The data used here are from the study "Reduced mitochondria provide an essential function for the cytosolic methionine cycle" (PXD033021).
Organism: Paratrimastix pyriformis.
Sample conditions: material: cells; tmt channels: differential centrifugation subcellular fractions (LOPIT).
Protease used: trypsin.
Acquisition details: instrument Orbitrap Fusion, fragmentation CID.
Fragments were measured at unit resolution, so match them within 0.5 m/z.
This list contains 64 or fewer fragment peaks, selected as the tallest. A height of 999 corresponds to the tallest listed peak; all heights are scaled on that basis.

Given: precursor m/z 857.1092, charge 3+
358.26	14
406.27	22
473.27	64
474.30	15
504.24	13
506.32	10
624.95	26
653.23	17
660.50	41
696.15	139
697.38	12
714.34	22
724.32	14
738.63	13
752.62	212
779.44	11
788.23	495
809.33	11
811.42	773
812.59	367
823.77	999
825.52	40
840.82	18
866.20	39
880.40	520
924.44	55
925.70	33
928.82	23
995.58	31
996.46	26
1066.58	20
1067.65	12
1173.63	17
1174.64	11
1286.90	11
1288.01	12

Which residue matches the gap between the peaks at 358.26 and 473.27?
Gap 115.01: aspartate (D), residue mass 115.03.

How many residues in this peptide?
22 residues.

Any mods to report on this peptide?
Yes, the peptide bears a TMT 6/10/11-plex tag on the N-terminus and carbamidomethylation on C21.

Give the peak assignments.
714.34 -> y6, 811.42 -> y7 +P, 406.27 -> y7 2+, 924.44 -> y8 +L, 995.58 -> y9 +A, 1066.58 -> y10 +A, 358.26 -> b1 +[TMT6plex]-Q, 473.27 -> b2 +D, 624.95 -> b9 2+, 660.50 -> b10 2+ +A, 696.15 -> b11 2+ +A, 752.62 -> b12 2+ +L, 788.23 -> b13 2+ +A, 823.77 -> b14 2+ +A, 880.40 -> b15 2+ +L, 928.82 -> b16 2+ +P, 474.30 -> b2 M+1, 812.59 -> y7 M+1, 1067.65 -> y10 M+1

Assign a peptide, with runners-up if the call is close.
[TMT6plex]-QDPGNHEIQAALAALPPPGQC[Carbamidomethyl]R (very high, 99%)

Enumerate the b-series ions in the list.
b1, b2, b9, b10, b11, b12, b13, b14, b15 and b16.

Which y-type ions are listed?
y6, y7, y8, y9 and y10.

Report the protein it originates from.
Stress-induced-phosphoprotein 1 (PAPYR_2912, A0ABQ8UND4), residues 108 to 129.

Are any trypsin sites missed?
No, none.